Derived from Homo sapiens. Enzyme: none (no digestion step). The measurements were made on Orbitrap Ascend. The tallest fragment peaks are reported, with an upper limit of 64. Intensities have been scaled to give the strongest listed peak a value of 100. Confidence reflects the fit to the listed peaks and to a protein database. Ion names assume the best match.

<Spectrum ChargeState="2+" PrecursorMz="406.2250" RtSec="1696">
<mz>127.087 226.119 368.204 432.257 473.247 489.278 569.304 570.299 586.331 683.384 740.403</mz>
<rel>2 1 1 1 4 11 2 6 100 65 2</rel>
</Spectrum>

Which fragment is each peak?
* 586.331 = y6
* 683.384 = y7
* 489.278 = y5
* 740.403 = y8
* 569.304 = y6-NH3
* 368.204 = int. PGGR
* 432.257 = y4
* 226.119 = b3

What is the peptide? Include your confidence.
AGPPGGRSL, confident, 99%

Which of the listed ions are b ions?
b3.

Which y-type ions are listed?
y4, y5, y6, y7 and y8.

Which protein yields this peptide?
NADH dehydrogenase [ubiquinone] iron-sulfur protein 8, mitochondrial (NDUFS8, O00217), residues 19 to 27.

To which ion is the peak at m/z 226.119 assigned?
The ion observed at m/z 226.119 is b3. It represents the first 3 residues (AGP), charge 1+.